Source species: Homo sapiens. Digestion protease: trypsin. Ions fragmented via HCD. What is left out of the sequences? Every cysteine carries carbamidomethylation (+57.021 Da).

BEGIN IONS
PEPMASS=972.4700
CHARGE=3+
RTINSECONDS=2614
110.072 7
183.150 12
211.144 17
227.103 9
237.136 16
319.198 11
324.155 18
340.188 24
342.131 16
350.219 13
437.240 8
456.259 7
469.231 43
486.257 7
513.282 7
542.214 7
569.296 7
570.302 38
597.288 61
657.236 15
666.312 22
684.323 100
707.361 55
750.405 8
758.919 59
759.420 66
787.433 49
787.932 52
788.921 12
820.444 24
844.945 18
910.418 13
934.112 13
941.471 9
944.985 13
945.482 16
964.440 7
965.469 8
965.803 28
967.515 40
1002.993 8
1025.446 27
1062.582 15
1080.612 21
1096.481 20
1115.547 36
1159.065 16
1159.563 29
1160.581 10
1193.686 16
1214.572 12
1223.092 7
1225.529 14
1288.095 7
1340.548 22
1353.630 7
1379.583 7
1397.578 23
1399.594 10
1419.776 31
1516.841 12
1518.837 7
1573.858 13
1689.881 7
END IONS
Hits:
1. (ac)-IGEEQSPEDAEDGPPELLFIHGGHTAK, 90%
Elemental formula: C127H191N33O46; Calculated monoisotopic mass: 2914.3621 Da; Matched intensity: 56%; Protein match: Histone-binding protein RBBP4 (RBBP4, Q09028); Protein positions: 350-376; Organism: Homo sapiens; Neutral mass: 2914.388 Da
Explained peaks: 319.198 -> y3; 456.259 -> y4; 513.282 -> y5; 570.302 -> y6; 707.361 -> y7; 820.444 -> y8; 967.515 -> y9; 1193.686 -> y11; 1419.776 -> y13; 1516.841 -> y14; 758.919 -> y14++; 1573.858 -> y15; 787.433 -> y15++; 844.945 -> y16++; 944.985 -> y18++; 1115.547 -> y21++; 1159.065 -> y22++; 1223.092 -> y23++; 1062.582 -> y10-H2O; 750.405 -> y14-NH3++; 1214.572 -> y23-NH3++; 324.155 -> b3-H2O; 340.188 -> internal PEL; 342.131 -> internal PED; 437.240 -> internal PPEL; 542.214 -> internal PEDAE; 657.236 -> internal PEDAED; 110.072 -> immonium H; 759.420 -> y14++ M+1; 787.932 -> y15++ M+1; 945.482 -> y18++ M+1; 1159.563 -> y22++ M+1